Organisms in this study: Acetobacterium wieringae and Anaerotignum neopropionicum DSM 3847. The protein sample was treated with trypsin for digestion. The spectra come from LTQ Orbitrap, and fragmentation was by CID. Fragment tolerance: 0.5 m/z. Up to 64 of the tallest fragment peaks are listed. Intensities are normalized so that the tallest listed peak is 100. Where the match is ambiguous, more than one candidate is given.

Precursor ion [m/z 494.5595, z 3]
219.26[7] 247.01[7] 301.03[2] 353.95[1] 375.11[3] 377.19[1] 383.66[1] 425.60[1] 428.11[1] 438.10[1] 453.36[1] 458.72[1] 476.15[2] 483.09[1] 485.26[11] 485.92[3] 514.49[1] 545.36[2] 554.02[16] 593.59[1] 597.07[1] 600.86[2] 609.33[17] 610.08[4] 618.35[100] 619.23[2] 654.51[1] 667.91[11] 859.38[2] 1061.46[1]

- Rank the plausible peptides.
  FVENQDRTDSDR (prob. 99%)

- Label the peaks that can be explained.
  219.26: a2
247.01: b2
375.11: y6(2+)
554.02: y9(2+)
609.33: y10-H2O(2+)
618.35: b5 or y10(2+)
667.91: y11(2+)

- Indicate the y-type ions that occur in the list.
  y6, y9 and y11.

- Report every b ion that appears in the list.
  b2.

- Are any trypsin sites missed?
  The peptide has 1, after R7.

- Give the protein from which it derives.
  Chemotaxis protein CheW (LNN31_11270, A0ABY6HAL1, Acetobacterium wieringae), residues 116 to 127; it is shared, with other genes numbering 2.